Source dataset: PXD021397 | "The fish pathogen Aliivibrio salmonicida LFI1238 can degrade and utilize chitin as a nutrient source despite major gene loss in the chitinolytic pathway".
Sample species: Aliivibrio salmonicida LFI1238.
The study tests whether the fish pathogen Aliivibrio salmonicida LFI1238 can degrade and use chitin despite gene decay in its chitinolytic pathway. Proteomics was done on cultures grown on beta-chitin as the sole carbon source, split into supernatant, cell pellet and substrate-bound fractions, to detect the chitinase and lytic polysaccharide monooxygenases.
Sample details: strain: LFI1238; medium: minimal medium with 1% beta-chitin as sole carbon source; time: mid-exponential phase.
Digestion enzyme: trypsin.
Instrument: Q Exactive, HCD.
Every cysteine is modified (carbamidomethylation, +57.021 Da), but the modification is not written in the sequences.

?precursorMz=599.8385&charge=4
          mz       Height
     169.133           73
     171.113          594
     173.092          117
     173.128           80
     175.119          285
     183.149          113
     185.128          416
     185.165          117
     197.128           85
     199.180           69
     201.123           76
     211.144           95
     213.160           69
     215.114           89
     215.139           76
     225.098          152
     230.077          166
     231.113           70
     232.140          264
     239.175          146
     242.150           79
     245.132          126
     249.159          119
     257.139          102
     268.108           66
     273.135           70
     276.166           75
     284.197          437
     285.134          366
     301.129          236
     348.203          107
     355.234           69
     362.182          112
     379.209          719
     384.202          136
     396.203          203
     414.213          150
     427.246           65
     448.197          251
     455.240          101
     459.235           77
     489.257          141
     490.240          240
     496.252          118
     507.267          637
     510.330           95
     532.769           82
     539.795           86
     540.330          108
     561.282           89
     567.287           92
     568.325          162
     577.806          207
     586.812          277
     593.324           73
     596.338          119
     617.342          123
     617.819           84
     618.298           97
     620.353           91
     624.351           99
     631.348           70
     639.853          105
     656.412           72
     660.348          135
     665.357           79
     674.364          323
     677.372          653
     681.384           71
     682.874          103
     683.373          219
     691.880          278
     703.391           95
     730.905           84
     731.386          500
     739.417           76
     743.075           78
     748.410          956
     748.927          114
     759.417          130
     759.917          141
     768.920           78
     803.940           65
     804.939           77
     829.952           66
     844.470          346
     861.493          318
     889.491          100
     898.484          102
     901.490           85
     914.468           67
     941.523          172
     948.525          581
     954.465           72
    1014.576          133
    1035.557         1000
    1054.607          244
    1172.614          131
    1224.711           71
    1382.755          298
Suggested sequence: GILAVFHYIPLHSSIAGLQFGR - 99%
Modifications: none | Intensity explained: 73% | Bond coverage: 18 of 21 | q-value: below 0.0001 | Protein match: Lipopolysaccharide biosynthesis protein RffA (rffA, B6EPD1) | Organism: Aliivibrio salmonicida
Labelled peaks: 175.12 y1 | 232.14 y2 | 379.21 y3 | 507.27 y4 | 620.35 y5 | 677.37 y6 | 748.41 y7 | 861.49 y8 | 948.53 y9 | 1035.56 y10 | 1172.61 y11 | 586.81 y11++ | 1382.76 y13 | 691.88 y13++ | 829.95 y15++ | 898.48 y16++ | 171.11 b2 | 284.20 b3 | 355.23 b4 | 901.49 b8 | 1014.58 b9 | 1224.71 b11 | 681.38 b12++ | 215.11 y2-NH3 | 362.18 y3-NH3 | 489.26 y4-H2O | 490.24 y4-NH3 | 660.35 y6-NH3 | 731.39 y7-NH3 | 844.47 y8-NH3 | 577.81 y11-H2O++ | 682.87 y13-H2O++ | 683.37 y13-NH3++ | 739.42 y14-H2O++ | 759.42 b14-H2O++ | 173.13 internal SI-CO | 183.15 internal IP-CO | 185.13 internal LA | 201.12 internal SI | 211.14 internal IP | 225.10 internal HS | 242.15 internal LQ | 257.14 internal FH-CO | 273.14 internal HY-CO | 285.13 internal FH | 301.13 internal HY | 348.20 internal PLH | 384.20 internal VFH | 414.21 internal HYI | 448.20 internal FHY | 455.24 internal AVFH | 561.28 internal FHYI | 759.92 b14-H2O++ 13C